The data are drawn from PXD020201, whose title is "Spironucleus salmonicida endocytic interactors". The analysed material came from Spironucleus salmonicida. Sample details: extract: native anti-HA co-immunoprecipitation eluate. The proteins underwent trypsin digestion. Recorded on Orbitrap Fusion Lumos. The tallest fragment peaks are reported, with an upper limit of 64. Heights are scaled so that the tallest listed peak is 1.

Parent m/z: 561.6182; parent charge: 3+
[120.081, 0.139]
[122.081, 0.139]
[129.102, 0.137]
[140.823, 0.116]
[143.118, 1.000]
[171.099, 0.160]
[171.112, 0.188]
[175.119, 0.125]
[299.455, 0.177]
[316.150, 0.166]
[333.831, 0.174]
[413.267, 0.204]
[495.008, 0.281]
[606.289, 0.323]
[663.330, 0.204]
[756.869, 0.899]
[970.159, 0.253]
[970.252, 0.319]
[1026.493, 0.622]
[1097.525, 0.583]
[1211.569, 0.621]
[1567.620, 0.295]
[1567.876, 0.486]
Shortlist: {"AVSTINADFM[Oxidation]NDKIK": "fairly confident"}
Chemical formula: C72H119N19O25S; Calculated monoisotopic mass: 1681.8345 Da; Precursor error: -1.0 ppm; Intensity explained: 59%; Bonds covered: 4 of 14
Ions assigned:
[120.081, 0.139] <imm F>
[122.081, 0.139] <none>
[129.102, 0.137] <y1-H2O>
[140.823, 0.116] <none>
[143.118, 1.000] <a2>
[171.099, 0.160] <none>
[171.112, 0.188] <b2>
[175.119, 0.125] <none>
[299.455, 0.177] <none>
[316.150, 0.166] <none>
[333.831, 0.174] <none>
[413.267, 0.204] <none>
[495.008, 0.281] <none>
[606.289, 0.323] <y10^2+>
[663.330, 0.204] <none>
[756.869, 0.899] <y13^2+>
[970.159, 0.253] <none>
[970.252, 0.319] <none>
[1026.493, 0.622] <y8>
[1097.525, 0.583] <y9>
[1211.569, 0.621] <y10>
[1567.620, 0.295] <none>
[1567.876, 0.486] <none>